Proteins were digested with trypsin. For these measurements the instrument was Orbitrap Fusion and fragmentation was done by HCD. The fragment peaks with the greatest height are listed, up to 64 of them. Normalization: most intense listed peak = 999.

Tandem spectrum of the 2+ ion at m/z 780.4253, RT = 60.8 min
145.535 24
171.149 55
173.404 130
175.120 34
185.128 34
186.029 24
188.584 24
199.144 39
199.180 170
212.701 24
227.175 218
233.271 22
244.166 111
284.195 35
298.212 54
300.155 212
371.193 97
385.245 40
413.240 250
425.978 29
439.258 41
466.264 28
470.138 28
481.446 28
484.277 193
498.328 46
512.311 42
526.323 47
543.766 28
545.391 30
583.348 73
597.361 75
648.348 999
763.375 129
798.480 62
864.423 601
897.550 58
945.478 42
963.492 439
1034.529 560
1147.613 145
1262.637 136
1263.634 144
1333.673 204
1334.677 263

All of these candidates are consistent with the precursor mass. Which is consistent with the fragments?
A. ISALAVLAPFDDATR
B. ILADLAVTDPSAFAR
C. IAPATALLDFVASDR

The answer is B, ILADLAVTDPSAFAR. b and y ions matched: 2 for A, 14 for B and 2 for C.

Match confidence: almost certain, 99%
Peaks accounted for: {"y6": 648.348, "y8": 864.423, "y10": 1034.529, "y9": 963.492, "y13 13C": 1334.677, "b4": 413.240, "b2": 227.175, "int(LAD)": 300.155, "y13": 1333.673, "a2": 199.180, "y11": 1147.613, "y12 13C": 1263.634, "y12": 1262.637, "y7": 763.375, "int(ADLA)": 371.193, "b6": 597.361, "b3": 298.212, "b5": 526.323, "a5": 498.328, "y9-H2O": 945.478, "a4": 385.245, "int(LAV)": 284.195, "y1": 175.120, "int(LA)": 185.128}